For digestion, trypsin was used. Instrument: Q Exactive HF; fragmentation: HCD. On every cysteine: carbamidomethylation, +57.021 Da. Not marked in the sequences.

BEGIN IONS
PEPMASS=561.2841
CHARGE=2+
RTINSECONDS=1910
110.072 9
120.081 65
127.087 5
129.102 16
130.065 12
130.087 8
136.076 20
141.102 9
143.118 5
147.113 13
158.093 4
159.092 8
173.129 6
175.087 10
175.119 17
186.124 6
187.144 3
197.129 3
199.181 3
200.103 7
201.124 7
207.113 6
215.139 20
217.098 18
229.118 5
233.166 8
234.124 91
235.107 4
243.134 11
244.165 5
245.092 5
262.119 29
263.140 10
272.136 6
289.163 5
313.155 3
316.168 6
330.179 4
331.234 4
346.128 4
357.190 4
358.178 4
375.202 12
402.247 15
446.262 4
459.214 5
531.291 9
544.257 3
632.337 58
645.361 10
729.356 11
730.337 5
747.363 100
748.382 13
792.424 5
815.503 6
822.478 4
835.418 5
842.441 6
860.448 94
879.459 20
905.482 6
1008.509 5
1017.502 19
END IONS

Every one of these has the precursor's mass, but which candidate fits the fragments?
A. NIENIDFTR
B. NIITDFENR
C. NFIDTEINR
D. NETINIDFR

C

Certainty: very high, 99%
Fragment assignments:
120.081,immonium F
158.093,y1-NH3
175.119,y1
201.124,int(ID-CO)
215.139,int(EI-CO)
229.118,int(ID)
234.124,a2
243.134,int(EI)
245.092,b2-NH3
262.119,b2
272.136,y2-NH3
289.163,y2
346.128,int(DTE)
357.190,b3-H2O
358.178,b3-NH3
375.202,b3
402.247,y3
531.291,y4
632.337,y5
729.356,y6-H2O
730.337,y6-NH3
747.363,y6
842.441,y7-H2O
860.448,y7